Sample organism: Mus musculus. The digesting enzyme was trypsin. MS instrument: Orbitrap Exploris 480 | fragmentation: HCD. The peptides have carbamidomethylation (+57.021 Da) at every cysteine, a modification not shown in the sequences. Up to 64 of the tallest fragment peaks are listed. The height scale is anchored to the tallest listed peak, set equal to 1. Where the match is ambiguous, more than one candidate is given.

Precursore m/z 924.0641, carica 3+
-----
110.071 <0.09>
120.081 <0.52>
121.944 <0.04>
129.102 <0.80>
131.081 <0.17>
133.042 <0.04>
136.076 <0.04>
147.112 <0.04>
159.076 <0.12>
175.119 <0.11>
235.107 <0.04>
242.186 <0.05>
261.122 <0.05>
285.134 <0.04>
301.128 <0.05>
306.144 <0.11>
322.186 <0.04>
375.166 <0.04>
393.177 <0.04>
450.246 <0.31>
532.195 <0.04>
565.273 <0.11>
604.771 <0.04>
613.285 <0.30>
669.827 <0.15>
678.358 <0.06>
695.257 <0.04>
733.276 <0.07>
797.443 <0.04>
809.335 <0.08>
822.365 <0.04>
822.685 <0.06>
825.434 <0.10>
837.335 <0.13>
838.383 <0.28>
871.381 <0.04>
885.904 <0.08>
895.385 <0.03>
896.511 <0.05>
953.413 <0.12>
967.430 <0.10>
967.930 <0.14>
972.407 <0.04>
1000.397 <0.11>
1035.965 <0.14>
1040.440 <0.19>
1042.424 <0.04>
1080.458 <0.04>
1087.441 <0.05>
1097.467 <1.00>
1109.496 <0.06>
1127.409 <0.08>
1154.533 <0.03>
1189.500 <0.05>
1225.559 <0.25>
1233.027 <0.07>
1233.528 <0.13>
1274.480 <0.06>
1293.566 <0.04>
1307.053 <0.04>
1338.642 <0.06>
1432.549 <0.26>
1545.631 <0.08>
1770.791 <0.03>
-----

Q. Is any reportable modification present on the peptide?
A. No, there is none to report.

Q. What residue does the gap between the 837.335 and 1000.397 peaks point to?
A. The gap amounts to 163.062; the matching residue is tyrosine (Y) at residue mass 163.063.

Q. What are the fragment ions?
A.
y9 1097.467
Imm-F 120.081
y3 450.246
y10(2+) 613.285
y6 838.383
b12 1432.549
y10 1225.559
y8 1040.440
a2 131.081
y11(2+) 669.827
y17(2+) 1035.965
y16(2+) M+1 967.930
y20(2+) M+1 1233.528
b7 837.335
b2 159.076
y7 953.413
y4 565.273
y1 175.119
b3 306.144
b8 1000.397
y16(2+) 967.430
Imm-H 110.071
y15(2+) 885.904
a7 809.335
b13 1545.631
y20(2+) 1233.027
y11 1338.642
y18(2+) 1109.496
y5 678.358
internal HY 301.128
internal IK 242.186
internal FS 235.107
y2 322.186
y21(3+) 871.381
internal SCFH 532.195
a8 972.407
y10-NH3(2+) 604.771
b4 393.177
Imm-Y 136.076
internal FH 285.134
b4-H2O 375.166
Imm-C(cam) 133.042
y15 1770.791

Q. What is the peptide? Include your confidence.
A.
1. SAFSCFHYSTEDIKGSDCIDQFR: 0.99